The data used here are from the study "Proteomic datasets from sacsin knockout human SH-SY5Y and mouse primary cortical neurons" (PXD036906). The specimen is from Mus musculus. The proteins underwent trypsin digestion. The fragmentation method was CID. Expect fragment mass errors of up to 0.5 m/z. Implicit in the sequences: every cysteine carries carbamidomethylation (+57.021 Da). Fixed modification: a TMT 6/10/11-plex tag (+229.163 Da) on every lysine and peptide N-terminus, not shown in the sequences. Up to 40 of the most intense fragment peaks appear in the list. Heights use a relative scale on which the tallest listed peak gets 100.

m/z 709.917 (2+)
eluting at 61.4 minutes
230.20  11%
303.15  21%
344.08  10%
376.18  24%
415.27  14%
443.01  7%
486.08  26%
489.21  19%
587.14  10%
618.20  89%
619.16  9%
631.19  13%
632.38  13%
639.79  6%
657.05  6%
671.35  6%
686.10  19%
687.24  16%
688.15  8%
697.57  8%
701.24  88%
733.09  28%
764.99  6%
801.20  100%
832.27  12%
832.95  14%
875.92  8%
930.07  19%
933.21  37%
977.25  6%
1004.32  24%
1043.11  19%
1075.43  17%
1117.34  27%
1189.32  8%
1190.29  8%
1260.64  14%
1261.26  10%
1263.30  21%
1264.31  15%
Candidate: NAATVDELK
Est. probability: 99%
Mods: only the fixed ones; Chemical formula: C56[13C]8H109N13[15N]2O20; Matched intensity: 59%; Backbone bonds with an ion: 8 of 8; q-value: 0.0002
Fragment matches:
376.18,y1
489.21,y2
618.20,y3
733.09,y4
832.27,y5
933.21,y6
1004.32,y7
1075.43,y8
344.08,b1
415.27,b2
486.08,b3
587.14,b4
686.10,b5
801.20,b6
930.07,b7
1043.11,b8
619.16,y3 isotope